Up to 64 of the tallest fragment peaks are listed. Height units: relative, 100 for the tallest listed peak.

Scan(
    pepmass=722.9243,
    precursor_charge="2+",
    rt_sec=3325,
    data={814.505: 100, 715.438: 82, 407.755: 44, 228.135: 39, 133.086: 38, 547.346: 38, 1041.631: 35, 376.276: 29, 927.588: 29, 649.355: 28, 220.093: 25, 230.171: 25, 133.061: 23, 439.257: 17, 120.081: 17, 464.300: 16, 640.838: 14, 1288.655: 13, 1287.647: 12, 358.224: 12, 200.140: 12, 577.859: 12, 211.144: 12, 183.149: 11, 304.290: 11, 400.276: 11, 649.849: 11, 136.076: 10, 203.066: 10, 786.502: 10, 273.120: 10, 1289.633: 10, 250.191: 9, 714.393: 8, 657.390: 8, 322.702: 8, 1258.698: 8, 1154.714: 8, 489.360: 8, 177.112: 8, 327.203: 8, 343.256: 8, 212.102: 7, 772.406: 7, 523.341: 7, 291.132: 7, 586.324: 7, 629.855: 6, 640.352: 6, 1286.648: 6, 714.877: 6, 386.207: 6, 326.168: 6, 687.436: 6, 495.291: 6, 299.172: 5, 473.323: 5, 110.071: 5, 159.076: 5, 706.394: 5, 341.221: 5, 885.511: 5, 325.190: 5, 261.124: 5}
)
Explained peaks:
133.061 y(1)
220.093 y(2)
291.132 y(3)
400.276 b(2)
547.346 b(3)
715.438 b(5)
814.505 b(6)
927.588 b(7)
1041.631 b(8)
1154.714 b(9)
203.066 y(2)-NH3
273.120 y(3)-H2O
386.207 y(4)-H2O
687.436 a(5)
159.076 int. AS
200.140 int. LN-CO
228.135 int. LN
299.172 int. NLA
327.203 int. VLN
341.221 int. LNL
495.291 int. PAVLN
120.081 immonium F
230.171 tag ion
Best hit: [TMT6plex]-GLFPAVLNLASN
Probability: 98%
Modifications: a TMT 6/10/11-plex tag on the N-terminus | Molecular formula: C64[13C]4H110N15[15N]O18 | Precursor error: +3.6 ppm | Matched intensity: 52% | Measured neutral mass: 1443.834 Da | Peptide ends: one end was not made by the enzyme

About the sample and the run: organism=Rattus norvegicus. The sample: material: adenohypophysis; multiplexed conditions: negative control and GnRH (gonadorelin) treated. Digested with trypsin. The mass spectrometer used was Q Exactive HF, with HCD as the fragmentation method.